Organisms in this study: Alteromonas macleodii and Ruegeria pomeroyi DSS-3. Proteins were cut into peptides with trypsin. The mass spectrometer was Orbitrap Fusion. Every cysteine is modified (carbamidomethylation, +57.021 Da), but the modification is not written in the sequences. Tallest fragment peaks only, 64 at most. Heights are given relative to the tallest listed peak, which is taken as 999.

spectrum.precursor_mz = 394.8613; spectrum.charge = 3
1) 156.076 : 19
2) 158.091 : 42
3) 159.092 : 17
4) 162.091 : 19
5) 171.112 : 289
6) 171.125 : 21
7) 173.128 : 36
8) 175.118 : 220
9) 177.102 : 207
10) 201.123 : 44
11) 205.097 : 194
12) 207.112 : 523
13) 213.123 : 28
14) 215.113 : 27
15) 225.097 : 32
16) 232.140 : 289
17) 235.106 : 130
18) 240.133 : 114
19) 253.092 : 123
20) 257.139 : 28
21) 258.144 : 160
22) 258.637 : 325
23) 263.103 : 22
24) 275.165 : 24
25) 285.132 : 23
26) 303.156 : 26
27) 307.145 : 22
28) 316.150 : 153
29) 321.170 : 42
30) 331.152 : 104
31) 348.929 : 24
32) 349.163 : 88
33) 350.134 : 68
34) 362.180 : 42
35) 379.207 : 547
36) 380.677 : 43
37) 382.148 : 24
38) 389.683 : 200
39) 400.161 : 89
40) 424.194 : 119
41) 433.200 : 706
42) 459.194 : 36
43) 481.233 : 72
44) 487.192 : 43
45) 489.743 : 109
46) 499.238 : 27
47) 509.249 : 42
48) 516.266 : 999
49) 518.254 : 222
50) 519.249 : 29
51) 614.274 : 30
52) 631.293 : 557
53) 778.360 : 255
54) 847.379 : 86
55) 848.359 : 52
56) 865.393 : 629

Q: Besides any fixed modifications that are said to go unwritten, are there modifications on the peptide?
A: No modification to report.

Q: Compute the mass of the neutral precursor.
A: Using (m/z − 1.00728) × 3, the mass is 1181.562 Da.

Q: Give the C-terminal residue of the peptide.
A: R = arginine.

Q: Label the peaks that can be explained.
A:
516.266 y4
433.200 y7++
865.393 y7
631.293 y5
379.207 y3
207.112 internal-SF-CO
258.637 y4++
171.112 internal-GL
232.140 y2
778.360 y6
518.254 y9++
175.118 y1
177.102 a2
389.683 y6++
205.097 b2
258.144 internal-GLS
316.150 y5++
235.106 internal-SF
253.092 internal-DH
424.194 y7-H2O++
240.133 internal-GLS-H2O
489.743 y8++
400.161 internal-FDH
847.379 y7-H2O
481.233 y8-NH3++
350.134 internal-SFD
848.359 y7-NH3
201.123 internal-LS
380.677 y6-H2O++
487.192 internal-SFDH
158.091 y1-NH3
509.249 y9-H2O++
362.180 y3-NH3
173.128 internal-LS-CO
225.097 internal-DH-CO
257.139 internal-HF-CO
215.113 y2-NH3
499.238 y4-NH3
285.132 internal-HF
263.103 internal-FD
307.145 y5-H2O++

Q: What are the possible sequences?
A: FGLSFDHFGR (0.99)

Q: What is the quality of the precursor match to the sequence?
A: theoretical_mz=394.8612; error=+0.2 ppm.

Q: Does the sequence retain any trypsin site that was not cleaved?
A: The peptide contains none.

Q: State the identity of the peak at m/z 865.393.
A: The ion y7 accounts for m/z 865.393: the last 7 residues (SFDHFGR), charge 1+.

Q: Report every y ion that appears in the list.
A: y1, y2, y3, y4, y5, y6, y7, y8 and y9.